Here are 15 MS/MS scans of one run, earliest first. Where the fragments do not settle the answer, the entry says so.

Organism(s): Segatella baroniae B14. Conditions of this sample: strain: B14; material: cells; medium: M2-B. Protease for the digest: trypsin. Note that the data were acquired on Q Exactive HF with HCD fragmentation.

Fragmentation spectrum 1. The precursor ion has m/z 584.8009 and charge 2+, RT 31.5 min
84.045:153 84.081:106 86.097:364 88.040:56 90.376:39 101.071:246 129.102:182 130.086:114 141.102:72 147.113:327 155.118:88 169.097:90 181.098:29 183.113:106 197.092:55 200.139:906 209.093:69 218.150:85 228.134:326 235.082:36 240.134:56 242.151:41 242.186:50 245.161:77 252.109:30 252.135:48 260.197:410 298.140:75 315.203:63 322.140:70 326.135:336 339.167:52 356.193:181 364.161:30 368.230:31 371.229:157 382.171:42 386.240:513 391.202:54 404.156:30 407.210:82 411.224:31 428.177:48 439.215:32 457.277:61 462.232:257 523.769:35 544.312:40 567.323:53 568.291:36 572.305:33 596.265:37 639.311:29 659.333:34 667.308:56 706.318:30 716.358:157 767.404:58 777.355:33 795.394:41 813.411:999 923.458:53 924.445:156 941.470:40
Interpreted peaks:
  147.113 y1
  218.150 y2
  386.240 y4
  457.277 y5
  572.305 y6
  659.333 y7
  716.358 y8
  813.411 y9
  407.210 y9++
  941.470 y10
  228.134 b2
  356.193 b3
  129.102 y1-H2O
  130.086 y1-NH3
  368.230 y4-H2O
  795.394 y9-H2O
  923.458 y10-H2O
  924.445 y10-NH3
  462.232 y10-H2O++
  339.167 b3-NH3
  200.139 a2
  141.102 int. AP-CO
  169.097 int. AP
  240.134 int. APA
  242.151 int. IQ
  428.177 int. PGSS(+27.99)A
  84.045 imm. Q-NH3
  84.081 imm. K-NH3
  86.097 imm. L/I
  101.071 imm. Q
Peptide matches:
* NIQPGSS(+27.99)APAAK (prob. 55%)
* NIQPGS(+27.99)SAPAAK (prob. 35%)
The site of the modification is ambiguous.

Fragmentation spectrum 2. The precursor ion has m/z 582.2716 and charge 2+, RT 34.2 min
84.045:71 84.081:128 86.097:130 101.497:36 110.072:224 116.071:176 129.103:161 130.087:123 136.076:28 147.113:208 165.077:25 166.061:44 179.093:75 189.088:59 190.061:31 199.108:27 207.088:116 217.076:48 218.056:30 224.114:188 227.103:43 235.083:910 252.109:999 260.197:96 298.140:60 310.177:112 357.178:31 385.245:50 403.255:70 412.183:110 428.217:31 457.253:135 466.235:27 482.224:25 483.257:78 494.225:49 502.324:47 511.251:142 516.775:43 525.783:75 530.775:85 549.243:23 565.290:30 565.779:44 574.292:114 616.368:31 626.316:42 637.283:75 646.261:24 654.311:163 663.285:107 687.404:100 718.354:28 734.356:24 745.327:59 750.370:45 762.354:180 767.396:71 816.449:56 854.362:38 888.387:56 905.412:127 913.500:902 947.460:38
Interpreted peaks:
  147.113 y1
  310.177 y2
  482.224 y4
  718.354 y6
  947.460 y9
  854.362 b9
  129.103 y1-H2O
  130.087 y1-NH3
  189.088 a2
  84.045 imm. E-H2O
  84.081 imm. K-NH3
  110.072 imm. H
  136.076 imm. Y
Peptide matches:
* SEGTAHVGDYK (prob. 60%)
* none of these (prob. 40%)

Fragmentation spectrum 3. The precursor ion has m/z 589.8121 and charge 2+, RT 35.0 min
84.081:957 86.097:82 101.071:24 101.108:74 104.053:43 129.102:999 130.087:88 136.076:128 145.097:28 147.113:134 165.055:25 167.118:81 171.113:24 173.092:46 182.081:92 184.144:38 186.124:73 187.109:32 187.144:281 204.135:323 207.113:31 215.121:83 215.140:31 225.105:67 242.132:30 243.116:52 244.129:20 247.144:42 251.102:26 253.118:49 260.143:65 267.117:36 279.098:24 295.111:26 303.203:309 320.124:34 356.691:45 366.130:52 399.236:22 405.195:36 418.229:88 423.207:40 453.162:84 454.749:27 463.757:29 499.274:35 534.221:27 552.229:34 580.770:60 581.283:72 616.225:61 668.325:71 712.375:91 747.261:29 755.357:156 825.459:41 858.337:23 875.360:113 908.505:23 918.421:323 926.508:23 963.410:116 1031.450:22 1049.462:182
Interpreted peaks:
  182.081 y1
  253.118 y2
  712.375 b6
  356.691 b6++
  825.459 b7
  926.508 b8
  463.757 b8++
  499.274 b9++
  454.749 b8-H2O++
  101.108 a1
  84.081 imm. K-NH3
  86.097 imm. L/I
  136.076 imm. Y
Peptide matches:
* KRPTNDITAY (prob. 65%)
* none of these (prob. 35%)

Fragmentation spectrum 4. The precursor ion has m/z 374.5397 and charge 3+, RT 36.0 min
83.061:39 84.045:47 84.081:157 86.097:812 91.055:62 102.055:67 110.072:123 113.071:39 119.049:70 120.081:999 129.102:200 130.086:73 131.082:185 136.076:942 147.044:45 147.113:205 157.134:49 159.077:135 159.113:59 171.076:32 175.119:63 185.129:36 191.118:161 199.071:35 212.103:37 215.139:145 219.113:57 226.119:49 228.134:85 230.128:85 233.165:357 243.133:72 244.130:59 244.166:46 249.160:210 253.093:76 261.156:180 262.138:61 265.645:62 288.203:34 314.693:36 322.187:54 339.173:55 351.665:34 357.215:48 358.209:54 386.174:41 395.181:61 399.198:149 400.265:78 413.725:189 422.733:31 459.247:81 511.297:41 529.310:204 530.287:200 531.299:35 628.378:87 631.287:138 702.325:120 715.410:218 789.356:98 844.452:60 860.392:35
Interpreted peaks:
  147.113 y1
  244.166 y2
  400.265 y3
  529.310 y4
  628.378 y5
  314.693 y5++
  715.410 y6
  358.209 y6++
  844.452 y7
  422.733 y7++
  129.102 y1-H2O
  130.086 y1-NH3
  511.297 y4-H2O
  413.725 y7-H2O++
  249.160 a2
  84.045 imm. E-H2O
  84.081 imm. K-NH3
  86.097 imm. L/I
  102.055 imm. E
  136.076 imm. Y
Peptide matches:
* YLESVERPK at M+1 (prob. 99%)

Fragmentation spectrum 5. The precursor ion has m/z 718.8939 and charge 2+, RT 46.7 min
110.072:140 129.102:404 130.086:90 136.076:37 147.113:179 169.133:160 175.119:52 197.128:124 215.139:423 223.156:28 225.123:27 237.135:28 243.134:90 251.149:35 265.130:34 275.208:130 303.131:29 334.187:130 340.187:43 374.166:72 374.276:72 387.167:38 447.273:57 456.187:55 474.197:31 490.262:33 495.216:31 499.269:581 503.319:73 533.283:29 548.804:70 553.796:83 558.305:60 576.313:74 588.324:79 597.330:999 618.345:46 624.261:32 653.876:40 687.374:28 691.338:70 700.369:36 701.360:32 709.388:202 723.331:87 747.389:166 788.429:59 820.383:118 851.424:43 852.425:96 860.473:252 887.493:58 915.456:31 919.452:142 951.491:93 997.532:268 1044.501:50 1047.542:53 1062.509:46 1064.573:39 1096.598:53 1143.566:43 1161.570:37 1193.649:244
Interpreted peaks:
  147.113 y1
  275.208 y2
  374.276 y3
  503.319 y4
  618.345 y5
  747.389 y6
  860.473 y7
  997.532 y8
  499.269 y8++
  1096.598 y9
  548.804 y9++
  1193.649 y10
  597.330 y10++
  653.876 y11++
  243.134 b2
  340.187 b3
  576.313 b5
  1062.509 b9
  1161.570 b10
  129.102 y1-H2O
  130.086 y1-NH3
  490.262 y8-H2O++
  588.324 y10-H2O++
  225.123 b2-H2O
  558.305 b5-H2O
  915.456 b8-H2O
  1044.501 b9-H2O
  1143.566 b10-H2O
  215.139 a2
  709.388 prec-H2O++
  169.133 int. PV-CO
  197.128 int. PV
  223.156 int. HI-CO
  237.135 int. VH
  251.149 int. HI
  334.187 int. PVH
  447.273 int. IPVH
  495.216 int. HIED
  691.338 int. PVHIED
  110.072 imm. H
Peptide matches:
* EIPVHIEDEVKK at M+1 (prob. 99%)

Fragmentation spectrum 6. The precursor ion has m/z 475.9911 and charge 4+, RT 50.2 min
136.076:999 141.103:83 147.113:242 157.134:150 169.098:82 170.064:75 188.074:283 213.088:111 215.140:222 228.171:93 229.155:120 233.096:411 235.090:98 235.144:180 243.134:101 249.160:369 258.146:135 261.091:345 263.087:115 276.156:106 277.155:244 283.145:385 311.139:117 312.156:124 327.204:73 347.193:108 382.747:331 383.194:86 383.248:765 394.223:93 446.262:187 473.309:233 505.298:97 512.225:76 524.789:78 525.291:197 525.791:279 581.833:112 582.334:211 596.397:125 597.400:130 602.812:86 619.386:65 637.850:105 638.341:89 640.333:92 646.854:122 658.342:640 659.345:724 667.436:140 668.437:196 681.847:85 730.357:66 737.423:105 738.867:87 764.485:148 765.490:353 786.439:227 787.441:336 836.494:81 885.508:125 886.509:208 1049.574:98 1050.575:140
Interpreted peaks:
  147.113 y1
  473.309 y4
  737.423 y6
  836.494 y7
  602.812 y10++
  681.847 y12++
  738.867 y13++
  311.139 b2
  730.357 y13-NH3++
  283.145 a2
  327.204 int. PTK
  136.076 imm. Y
Peptide matches:
* FYLNSAC(+57.02)AHVTYPTKK at M+1 (prob. 98%)

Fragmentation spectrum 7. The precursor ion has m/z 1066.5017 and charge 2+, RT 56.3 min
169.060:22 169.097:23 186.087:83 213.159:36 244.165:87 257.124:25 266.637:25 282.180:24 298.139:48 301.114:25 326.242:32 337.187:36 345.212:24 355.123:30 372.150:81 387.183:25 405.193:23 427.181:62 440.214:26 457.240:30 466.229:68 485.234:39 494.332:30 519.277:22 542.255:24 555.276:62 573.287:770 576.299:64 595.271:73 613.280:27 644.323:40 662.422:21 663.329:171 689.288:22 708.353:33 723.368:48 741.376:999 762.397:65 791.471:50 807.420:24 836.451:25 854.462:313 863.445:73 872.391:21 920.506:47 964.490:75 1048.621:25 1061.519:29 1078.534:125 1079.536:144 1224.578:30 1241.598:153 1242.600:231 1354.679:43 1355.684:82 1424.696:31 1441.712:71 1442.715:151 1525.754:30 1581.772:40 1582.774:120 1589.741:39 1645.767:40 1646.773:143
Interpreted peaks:
  244.165 y2
  345.212 y3
  519.277 y5
  576.299 y6
  663.329 y7
  762.397 y8
  863.445 y9
  964.490 y10
  1078.534 y11
  1241.598 y12
  1354.679 y13
  1441.712 y14
  1645.767 y16
  186.087 b2
  257.124 b3
  372.150 b4
  485.234 b5
  542.255 b6
  689.288 b7
  1224.578 y12-NH3
  1424.696 y14-NH3
  1581.772 y16-CH4SO
  169.060 b2-NH3
  355.123 b4-NH3
  457.240 a5
  301.114 int. NAD
  1079.536 y11 iso1
  1242.600 y12 iso1
  1355.684 y13 iso1
  1442.715 y14 iso1
  1582.774 y16-CH4SO iso1
  1646.773 y16 iso1
Peptide matches:
* ANADLGM(+15.99)SLYNTTVSGSSTPK at M+2 (prob. 98%)

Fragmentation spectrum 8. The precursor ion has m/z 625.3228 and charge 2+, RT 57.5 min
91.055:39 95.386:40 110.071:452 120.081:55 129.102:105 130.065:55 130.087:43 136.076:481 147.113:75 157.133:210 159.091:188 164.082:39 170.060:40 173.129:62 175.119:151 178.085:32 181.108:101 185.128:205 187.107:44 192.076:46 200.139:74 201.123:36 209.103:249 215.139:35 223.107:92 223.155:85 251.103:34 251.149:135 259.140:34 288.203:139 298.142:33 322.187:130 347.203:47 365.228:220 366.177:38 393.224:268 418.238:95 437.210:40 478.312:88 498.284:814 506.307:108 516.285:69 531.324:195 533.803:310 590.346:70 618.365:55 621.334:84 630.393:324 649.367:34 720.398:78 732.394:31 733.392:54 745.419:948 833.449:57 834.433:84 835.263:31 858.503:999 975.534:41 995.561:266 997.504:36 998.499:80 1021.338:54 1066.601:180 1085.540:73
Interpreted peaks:
  147.113 y1
  975.534 y10
  129.102 y1-H2O
  130.087 y1-NH3
  159.091 imm. W
Peptide matches:
* WSGMINAAVATK at M+1 (prob. 35%)
* none of these (prob. 65%)

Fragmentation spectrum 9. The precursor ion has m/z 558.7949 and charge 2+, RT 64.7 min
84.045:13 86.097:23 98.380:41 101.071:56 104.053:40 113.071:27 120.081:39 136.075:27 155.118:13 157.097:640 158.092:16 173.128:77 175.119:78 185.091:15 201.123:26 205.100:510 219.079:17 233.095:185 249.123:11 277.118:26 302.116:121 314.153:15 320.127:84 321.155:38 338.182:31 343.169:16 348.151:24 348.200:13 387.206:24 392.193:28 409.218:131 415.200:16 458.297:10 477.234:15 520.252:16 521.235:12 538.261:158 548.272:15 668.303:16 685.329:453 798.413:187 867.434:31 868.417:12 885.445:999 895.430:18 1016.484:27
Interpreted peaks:
  458.297 y4
  233.095 b2-H2O
  86.097 imm. L/I
  104.053 imm. M
  120.081 imm. F
  136.075 imm. Y
Peptide matches:
* YSM(+15.99)LFPTLK at M+1 (prob. 30%)
* none of these (prob. 70%)

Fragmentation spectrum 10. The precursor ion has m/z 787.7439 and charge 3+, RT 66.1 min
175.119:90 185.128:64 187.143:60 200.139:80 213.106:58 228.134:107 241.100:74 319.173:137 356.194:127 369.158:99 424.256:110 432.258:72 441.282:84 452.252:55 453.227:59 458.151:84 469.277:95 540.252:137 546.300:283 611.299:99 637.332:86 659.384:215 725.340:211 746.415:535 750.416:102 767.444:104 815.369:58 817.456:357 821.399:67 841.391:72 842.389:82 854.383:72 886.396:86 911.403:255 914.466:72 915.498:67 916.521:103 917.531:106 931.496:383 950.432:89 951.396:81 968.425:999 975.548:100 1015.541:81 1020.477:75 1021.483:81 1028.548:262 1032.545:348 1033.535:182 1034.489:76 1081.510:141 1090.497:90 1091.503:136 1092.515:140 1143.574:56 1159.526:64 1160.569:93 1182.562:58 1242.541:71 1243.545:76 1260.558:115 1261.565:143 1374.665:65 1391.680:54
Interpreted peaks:
  175.119 y1
  319.173 y3
  432.258 y4
  546.300 y5
  659.384 y6
  746.415 y7
  817.456 y8
  931.496 y9
  1032.545 y10
  1391.680 y14
  356.194 b4
  469.277 b5
  767.444 b8
  914.466 y9-NH3
  1143.574 y11-NH3
  1374.665 y14-NH3
  452.252 b5-NH3
  637.332 b7-NH3
  750.416 b8-NH3
  441.282 a5
Peptide matches:
* AGLNIANITTSGSQTNASINLGSR at M+1 (prob. 99%)

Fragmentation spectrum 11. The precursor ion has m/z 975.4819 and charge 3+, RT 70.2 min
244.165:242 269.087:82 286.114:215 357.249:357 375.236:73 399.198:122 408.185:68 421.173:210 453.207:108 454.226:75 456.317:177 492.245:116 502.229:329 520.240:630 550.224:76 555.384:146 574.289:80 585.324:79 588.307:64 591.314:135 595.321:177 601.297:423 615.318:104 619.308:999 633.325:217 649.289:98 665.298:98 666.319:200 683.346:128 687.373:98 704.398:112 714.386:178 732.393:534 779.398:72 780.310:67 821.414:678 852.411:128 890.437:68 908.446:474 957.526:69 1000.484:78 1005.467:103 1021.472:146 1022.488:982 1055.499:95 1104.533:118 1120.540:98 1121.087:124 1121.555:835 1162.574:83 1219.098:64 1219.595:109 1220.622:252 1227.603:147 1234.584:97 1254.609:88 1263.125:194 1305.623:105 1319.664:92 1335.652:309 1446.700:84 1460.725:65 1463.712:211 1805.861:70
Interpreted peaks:
  375.236 y3
  595.321 y5
  821.414 y7
  908.446 y8
  1022.488 y9
  1121.555 y10
  1220.622 y11
  1335.652 y12
  1463.712 y13
  1805.861 y16
  1000.484 y18++
  1227.603 y22++
  1263.125 y23++
  1319.664 y24++
  286.114 b3
  399.198 b4
  683.346 b7
  1460.725 b14
  852.411 b16++
  890.437 y8-H2O
  1005.467 y9-NH3
  1104.533 y10-NH3
  1055.499 y19-H2O++
  1219.098 y22-NH3++
  1254.609 y23-NH3++
  269.087 b3-NH3
  453.207 b5-NH3
  666.319 b7-NH3
  779.398 b8-NH3
  1219.595 y22-NH3++ iso1
Peptide matches:
* NGNLANVIQGHDNIQDVVNSPEGYLSR at M+1 (prob. 99%)

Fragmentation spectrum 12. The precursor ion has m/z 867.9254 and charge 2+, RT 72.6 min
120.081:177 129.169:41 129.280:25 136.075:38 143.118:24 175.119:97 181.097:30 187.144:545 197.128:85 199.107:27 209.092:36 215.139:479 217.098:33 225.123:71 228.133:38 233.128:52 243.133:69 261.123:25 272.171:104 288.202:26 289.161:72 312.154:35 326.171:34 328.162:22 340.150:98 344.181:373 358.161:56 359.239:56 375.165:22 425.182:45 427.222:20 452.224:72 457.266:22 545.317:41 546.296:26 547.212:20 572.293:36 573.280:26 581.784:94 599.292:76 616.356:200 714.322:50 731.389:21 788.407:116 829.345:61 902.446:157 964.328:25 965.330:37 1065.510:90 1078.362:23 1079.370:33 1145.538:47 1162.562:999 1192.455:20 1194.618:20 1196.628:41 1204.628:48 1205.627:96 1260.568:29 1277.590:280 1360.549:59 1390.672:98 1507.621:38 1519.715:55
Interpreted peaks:
  175.119 y1
  288.202 y2
  359.239 y3
  545.317 y4
  616.356 y5
  731.389 y6
  788.407 y7
  902.446 y8
  1065.510 y9
  1162.562 y10
  581.784 y10++
  1277.590 y11
  1390.672 y12
  1519.715 y13
  215.139 b2
  344.181 b3
  457.266 b4
  572.293 b5
  1145.538 y10-NH3
  1260.568 y11-NH3
  197.128 b2-H2O
  326.171 b3-H2O
  187.144 a2
  225.123 int. LE-H2O
  233.128 int. PY-CO
  243.133 int. LE
  261.123 int. PY
  340.150 int. EID-H2O
  358.161 int. EID
  375.165 int. PYN
  547.212 int. PYNGD
  136.075 imm. Y
Peptide matches:
* TLEIDPYNGDAWAIR at M+1 (prob. 99%)

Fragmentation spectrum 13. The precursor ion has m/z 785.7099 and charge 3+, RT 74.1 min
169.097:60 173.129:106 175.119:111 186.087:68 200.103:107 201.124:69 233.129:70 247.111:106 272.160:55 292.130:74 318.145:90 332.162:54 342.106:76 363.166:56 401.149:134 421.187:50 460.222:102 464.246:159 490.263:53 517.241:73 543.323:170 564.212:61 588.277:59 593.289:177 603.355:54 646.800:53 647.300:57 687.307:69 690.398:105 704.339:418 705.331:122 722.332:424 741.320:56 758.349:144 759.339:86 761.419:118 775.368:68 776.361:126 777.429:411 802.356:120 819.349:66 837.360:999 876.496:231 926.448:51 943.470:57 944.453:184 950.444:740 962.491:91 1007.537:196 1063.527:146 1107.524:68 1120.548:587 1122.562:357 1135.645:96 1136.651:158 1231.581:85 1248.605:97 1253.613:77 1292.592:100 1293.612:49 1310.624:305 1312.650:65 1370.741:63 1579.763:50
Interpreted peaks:
  175.119 y1
  464.246 y4
  593.289 y5
  722.332 y6
  837.360 y7
  950.444 y8
  1063.527 y9
  1120.548 y10
  1248.605 y11
  1579.763 y14
  186.087 b2
  776.361 b8
  944.453 b10
  1292.592 b13
  819.349 y7-H2O
  1231.581 y11-NH3
  687.307 b7-H2O
  758.349 b8-H2O
  759.339 b8-NH3
  169.097 int. AP
  292.130 int. YQ
  332.162 int. PAY
  363.166 int. AYQ
  460.222 int. PAYQ
  517.241 int. PAYQG
Peptide matches:
* ANSGIN(+0.98)FAPAYQGLIDEETSTR (prob. 80%)
* AN(+0.98)SGINFAPAYQGLIDEETSTR (prob. 10%)
The site of the modification is ambiguous.

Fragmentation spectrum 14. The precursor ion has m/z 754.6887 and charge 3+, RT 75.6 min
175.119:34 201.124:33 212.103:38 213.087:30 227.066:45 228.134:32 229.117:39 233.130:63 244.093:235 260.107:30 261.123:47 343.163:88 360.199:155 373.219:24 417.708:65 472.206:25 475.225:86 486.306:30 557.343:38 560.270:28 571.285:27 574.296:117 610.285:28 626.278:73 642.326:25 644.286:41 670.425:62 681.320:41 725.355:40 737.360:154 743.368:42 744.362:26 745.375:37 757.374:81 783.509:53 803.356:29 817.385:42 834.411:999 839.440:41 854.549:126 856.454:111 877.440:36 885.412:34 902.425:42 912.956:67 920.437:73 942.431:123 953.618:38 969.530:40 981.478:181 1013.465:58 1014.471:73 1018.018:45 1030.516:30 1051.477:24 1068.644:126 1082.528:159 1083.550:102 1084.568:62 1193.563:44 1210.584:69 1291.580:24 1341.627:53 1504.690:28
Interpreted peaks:
  175.119 y1
  360.199 y3
  475.225 y4
  574.296 y5
  737.360 y6
  834.411 y7
  417.708 y7++
  981.478 y8
  1082.528 y9
  1210.584 y10
  1341.627 y11
  1504.690 y12
  244.093 b2
  343.163 b3
  472.206 b4
  644.286 b6
  757.374 b7
  920.437 b8
  1051.477 b9
  817.385 y7-NH3
  1193.563 y10-NH3
  227.066 b2-NH3
  626.278 b6-H2O
  902.425 b8-H2O
  201.124 int. VE-CO
  228.134 int. QV
  229.117 int. VE
  233.130 int. PY-CO
  260.107 int. MQ
  261.123 int. PY
Peptide matches:
* DQVETALYMQTFPYVDANR at M+1 (prob. 99%)

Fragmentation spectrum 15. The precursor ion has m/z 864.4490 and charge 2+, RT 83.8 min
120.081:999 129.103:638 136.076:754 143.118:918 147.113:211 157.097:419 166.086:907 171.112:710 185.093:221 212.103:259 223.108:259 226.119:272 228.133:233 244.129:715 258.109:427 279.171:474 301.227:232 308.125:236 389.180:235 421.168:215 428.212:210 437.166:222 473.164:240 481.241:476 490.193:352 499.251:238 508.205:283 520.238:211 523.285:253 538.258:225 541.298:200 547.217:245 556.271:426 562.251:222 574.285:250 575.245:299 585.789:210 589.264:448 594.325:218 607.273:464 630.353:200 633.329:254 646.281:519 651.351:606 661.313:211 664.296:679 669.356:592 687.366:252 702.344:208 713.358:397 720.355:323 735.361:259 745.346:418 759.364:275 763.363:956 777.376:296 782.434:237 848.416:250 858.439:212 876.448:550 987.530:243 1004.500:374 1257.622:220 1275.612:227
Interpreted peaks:
  166.086 y1
  279.171 y2
  157.097 b2
  244.129 b3
  664.296 b7
  763.363 b8
  876.448 b9
  1004.500 b11
  226.119 b3-H2O
  389.180 b4-H2O
  575.245 b6-H2O
  646.281 b7-H2O
  745.346 b8-H2O
  858.439 b9-H2O
  1275.612 b14-H2O
  129.103 a2
  143.118 int. AV-CO
  171.112 int. AV
  258.109 int. GEA
  308.125 int. SYG
  437.166 int. SYGE
  120.081 imm. F
  136.076 imm. Y
Peptide matches:
* GVSYGEAVIGATTSVGLF (prob. 90%)